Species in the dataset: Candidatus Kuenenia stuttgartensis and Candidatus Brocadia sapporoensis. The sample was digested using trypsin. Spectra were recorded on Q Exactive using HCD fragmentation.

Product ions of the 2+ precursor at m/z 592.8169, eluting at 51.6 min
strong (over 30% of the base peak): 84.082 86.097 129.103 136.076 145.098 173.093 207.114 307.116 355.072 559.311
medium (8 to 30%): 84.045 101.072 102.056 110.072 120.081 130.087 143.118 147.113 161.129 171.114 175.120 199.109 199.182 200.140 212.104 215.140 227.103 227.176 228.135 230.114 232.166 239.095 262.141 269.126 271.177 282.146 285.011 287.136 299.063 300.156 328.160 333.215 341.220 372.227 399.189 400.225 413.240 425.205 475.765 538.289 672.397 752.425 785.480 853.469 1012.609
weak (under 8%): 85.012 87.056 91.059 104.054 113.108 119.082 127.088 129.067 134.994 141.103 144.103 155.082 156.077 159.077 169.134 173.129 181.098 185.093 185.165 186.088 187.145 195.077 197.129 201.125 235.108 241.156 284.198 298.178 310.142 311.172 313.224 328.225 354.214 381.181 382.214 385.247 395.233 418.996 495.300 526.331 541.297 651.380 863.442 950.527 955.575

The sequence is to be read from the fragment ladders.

Neutral mass 1183.619 Da (precursor m/z 592.8169, 2+).

y series, reading in from the C-terminus, initial value water plus a proton (19.018):
y1 147.113: +128.095 = K
y2 262.141: +115.028 = D
y3 425.205: +163.064 = Y
y4 538.289: +113.084 = L/I
y5 651.380: +113.091 = L/I
y6 752.425: +101.045 = T
y7 853.469: +101.044 = T
y8 950.527: +97.058 = P
Subtracting the last y ion from MH+: 234.10 = possibly A + Y, or F + S, or H + P (order not shown)

Together the steps give <gap 234.10>PTTLLYDK, with each open stretch written as its mass. L stands for leucine or isoleucine, which have the same mass.

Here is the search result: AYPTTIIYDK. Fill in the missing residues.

Gap 234.10 -> AY (234.100)
Whole peptide: calculated 1183.612 Da, measured 1183.619.

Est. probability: 99%
Fragment matches: y1 +K = 147.113, y2 +D = 262.141, y3 +Y = 425.205, y4 +I = 538.289, y5 +I = 651.380, y6 +T = 752.425, y7 +T = 853.469, y8 +P = 950.527, y8(2+) = 475.765, b2 +AY = 235.108, y1-H2O = 129.103, y1-NH3 = 130.087, a2 = 207.114, int. PTT-H2O = 282.146, int. PTT = 300.156, int. TII = 328.225, int. PTTI = 413.240, imm(K-NH3) = 84.082, imm(L/I) = 86.097, imm(Y) = 136.076